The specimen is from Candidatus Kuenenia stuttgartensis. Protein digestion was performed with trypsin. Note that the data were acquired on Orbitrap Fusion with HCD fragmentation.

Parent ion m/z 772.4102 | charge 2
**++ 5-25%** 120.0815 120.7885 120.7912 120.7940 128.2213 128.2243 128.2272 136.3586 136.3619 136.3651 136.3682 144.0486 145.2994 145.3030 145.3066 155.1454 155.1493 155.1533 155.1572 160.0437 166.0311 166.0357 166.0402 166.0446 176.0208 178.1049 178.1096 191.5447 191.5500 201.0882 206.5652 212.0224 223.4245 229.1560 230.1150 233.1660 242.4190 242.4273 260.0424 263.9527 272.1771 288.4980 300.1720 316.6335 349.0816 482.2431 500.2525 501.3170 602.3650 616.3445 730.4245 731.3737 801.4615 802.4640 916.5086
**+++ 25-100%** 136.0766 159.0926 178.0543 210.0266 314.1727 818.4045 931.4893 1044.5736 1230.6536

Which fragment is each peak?
501.3170 -> y4 | 616.3445 -> y5 | 731.3737 -> y6 | 818.4045 -> y7 | 931.4893 -> y8 | 1044.5736 -> y9 | 1230.6536 -> y10 | 201.0882 -> b2 | 314.1727 -> b3 | 500.2525 -> b4 | 482.2431 -> b4-H2O | 272.1771 -> internal-LW-CO | 300.1720 -> internal-LW | 159.0926 -> Imm-W

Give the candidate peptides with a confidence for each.
EALWLLSDDLVNR
Match probability: 0.99

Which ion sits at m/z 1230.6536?
Ion y10 is the peak at m/z 1230.6536: the last 10 residues (WLLSDDLVNR), charge 1+.

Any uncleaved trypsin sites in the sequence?
The peptide contains none.

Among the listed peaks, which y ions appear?
y4, y5, y6, y7, y8, y9 and y10.

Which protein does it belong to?
Putative membrane protein (KsCSTR_10690, Q1PYN5, Kuenenia stuttgartiensis), residues 466 to 478; the same sequence is also encoded elsewhere (other genes: 1).